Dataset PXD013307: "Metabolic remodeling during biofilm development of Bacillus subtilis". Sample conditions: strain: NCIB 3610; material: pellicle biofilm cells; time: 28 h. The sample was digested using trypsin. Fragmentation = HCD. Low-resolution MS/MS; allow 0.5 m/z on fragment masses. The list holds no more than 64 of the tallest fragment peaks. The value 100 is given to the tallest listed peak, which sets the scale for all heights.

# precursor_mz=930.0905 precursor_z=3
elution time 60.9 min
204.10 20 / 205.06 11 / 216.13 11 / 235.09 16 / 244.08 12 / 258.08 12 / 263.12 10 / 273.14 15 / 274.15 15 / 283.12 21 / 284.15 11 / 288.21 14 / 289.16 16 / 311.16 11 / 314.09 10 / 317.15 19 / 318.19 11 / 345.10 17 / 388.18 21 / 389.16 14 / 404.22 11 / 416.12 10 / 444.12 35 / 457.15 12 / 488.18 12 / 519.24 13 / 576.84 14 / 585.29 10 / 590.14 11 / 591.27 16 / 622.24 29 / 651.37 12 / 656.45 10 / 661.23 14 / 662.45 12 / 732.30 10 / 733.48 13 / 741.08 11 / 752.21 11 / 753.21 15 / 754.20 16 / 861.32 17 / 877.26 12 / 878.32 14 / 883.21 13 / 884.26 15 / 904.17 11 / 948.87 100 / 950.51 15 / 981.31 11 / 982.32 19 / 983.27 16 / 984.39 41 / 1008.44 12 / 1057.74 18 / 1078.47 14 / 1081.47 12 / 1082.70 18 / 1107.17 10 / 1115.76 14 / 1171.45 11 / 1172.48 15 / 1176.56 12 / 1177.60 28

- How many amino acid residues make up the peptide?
  Residues: 25.

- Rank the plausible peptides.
  YFDEDAYLSQSGQLYM[+15.9949]EAAAMALGK 99%

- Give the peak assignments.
  388.18: y_4
283.12: a_2
204.10: y_2
317.15: y_3
861.32: y_9
661.23: y_7
519.24: y_5
1008.44: y_10
590.14: y_6
311.16: b_2
741.08: b_6
1171.45: y_11
904.17: b_7
732.30: y_8